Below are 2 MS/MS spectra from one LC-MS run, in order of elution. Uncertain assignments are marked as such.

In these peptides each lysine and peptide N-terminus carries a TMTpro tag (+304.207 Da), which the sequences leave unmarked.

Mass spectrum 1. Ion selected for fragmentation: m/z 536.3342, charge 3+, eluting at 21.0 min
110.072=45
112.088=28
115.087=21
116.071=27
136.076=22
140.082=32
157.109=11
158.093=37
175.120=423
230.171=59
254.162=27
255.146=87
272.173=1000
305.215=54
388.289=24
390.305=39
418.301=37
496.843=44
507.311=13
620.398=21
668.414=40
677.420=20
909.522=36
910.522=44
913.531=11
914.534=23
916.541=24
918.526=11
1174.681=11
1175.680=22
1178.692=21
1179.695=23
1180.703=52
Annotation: 175.120: y1 +R | 272.173: y2 +P | 418.301: b1 +I | 496.843: b4++ +KAA | 668.414: b7++ +VED | 157.109: y1-H2O | 158.093: y1-NH3 | 254.162: y2-H2O | 255.146: y2-NH3 | 390.305: a1 | 112.088: immonium R-NH3 | 305.215: cleaved tag
Top candidate: IKAAVEDPR
Certainty: 65%
Alternative assignments: none found

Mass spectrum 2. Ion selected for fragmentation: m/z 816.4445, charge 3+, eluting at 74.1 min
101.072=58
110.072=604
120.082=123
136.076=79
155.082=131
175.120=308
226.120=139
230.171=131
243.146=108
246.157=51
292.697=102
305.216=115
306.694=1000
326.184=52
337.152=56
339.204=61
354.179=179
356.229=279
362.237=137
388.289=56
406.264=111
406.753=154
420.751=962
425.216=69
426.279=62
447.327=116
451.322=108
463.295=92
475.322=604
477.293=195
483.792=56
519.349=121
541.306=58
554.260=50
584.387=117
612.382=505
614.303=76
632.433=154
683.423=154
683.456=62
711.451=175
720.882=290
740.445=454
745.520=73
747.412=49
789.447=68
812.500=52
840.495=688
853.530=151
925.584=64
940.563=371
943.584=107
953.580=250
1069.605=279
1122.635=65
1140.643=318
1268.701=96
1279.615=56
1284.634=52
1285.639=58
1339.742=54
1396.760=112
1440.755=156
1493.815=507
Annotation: 175.120: y1 +R | 426.279: y4++ +LMK | 483.792: y5++ +D | 541.306: y6++ +D | 1440.755: y9 +PFD | 720.882: y9++ | 406.264: b1 +T | 519.349: b2 +I | 632.433: b3 +I | 745.520: b4 +L | 943.584: b6-CH4SO | 120.082: immonium F | 305.216: cleaved tag
Top candidate: TIILM[Oxidation]DPFDDDLMKR
Certainty: 90%
Alternative assignments: none found
Calculated monoisotopic mass: 2446.3097 Da
Share of listed intensity explained: 14%
Source protein: Long-chain-fatty-acid--CoA ligase 5 (Acsl5, Q8JZR0)
Protein's organism: Mus musculus

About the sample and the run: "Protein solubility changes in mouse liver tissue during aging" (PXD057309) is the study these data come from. Origin (species): Mus musculus. Liver fractions run on short gels, in-gel trypsin digestion, TMT 18-plex labelling, pooled, basic pH reverse-phase offline fractionation, nano C18 acidic LC-MS/MS (90 min) in data-dependent HCD mode. Recorded for this sample: run type: fraction series; material: liver; fraction: 48. Proteins were cut into peptides with trypsin. Mass spectrometer Orbitrap Exploris 480, fragmentation HCD.